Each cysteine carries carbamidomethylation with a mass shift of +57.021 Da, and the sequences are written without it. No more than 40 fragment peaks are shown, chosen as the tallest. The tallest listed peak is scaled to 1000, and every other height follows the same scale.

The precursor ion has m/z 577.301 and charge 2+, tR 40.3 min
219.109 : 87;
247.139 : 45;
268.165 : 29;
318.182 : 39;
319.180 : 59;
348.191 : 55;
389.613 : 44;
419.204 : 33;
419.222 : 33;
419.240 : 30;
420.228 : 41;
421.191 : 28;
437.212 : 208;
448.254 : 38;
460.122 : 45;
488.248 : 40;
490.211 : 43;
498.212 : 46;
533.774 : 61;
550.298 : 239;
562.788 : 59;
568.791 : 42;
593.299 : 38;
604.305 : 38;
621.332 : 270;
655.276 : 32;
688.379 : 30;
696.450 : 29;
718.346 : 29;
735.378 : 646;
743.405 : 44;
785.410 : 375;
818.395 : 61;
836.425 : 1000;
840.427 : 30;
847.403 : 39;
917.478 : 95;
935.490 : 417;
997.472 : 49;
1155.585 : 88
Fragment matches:
mz,ion
437.21,y3
550.30,y4
621.33,y5
735.38,y6
836.43,y7
935.49,y8
219.11,b2
318.18,b3
419.22,b4
604.31,b6
419.20,y3-18
718.35,y6-17
917.48,y8-18
568.79,precursor-17^2+
348.19,int(FVT)
Putative peptide: AFVTNALFDR
Posterior probability: 0.99
Not ruled out: none
Elemental formula: C53H80N14O15 | Cleavages seen: 6 of 9 | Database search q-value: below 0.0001 | Organism: Caulobacter vibrioides | Observed mass: 1152.587 Da | Stretches of unproven order: A1-F2, F8-R10

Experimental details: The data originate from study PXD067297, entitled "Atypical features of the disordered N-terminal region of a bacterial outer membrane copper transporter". The sample under study is from Caulobacter vibrioides NA1000. The proteins were cleaved with trypsin. Instrument: timsTOF Pro.